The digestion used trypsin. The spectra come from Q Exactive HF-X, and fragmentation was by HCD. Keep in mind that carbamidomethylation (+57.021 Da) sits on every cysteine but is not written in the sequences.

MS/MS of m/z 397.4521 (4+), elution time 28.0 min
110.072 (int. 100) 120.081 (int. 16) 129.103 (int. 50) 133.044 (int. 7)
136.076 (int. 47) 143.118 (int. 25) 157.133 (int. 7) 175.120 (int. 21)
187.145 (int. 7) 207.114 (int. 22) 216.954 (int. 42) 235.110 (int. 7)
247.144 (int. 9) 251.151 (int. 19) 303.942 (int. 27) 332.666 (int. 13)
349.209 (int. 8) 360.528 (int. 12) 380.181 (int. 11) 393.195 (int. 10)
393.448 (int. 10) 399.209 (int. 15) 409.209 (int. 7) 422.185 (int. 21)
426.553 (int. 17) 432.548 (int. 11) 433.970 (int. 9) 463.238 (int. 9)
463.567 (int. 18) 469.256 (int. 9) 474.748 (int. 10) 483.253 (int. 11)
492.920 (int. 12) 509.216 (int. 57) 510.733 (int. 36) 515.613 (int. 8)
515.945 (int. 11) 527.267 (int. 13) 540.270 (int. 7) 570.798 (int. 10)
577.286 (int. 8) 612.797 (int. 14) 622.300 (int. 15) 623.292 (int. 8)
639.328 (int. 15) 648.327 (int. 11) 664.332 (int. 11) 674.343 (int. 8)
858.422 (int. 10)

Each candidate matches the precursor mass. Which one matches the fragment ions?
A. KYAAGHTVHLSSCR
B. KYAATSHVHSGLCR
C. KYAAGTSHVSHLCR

KYAAGHTVHLSSCR, candidate A. Series b and y, matched ions: 11 for A, 5 for B and 5 for C.

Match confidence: firm, 99%
Labelled peaks:
imm H	110.072
y4	509.216
imm Y	136.076
internal YA-CO	207.114
y3	422.185
y1	175.120
internal HL	251.151
y5	622.300
y11(2+)	612.797
y12(2+)	648.327
b9(2+)	483.253
y12(3+)	432.548
y6(2+)	380.181
precursor-NH3(4+) 13C	393.448
y7	858.422
precursor-NH3(4+)	393.195
y10(2+)	577.286
internal YA	235.110
imm C(cam)	133.044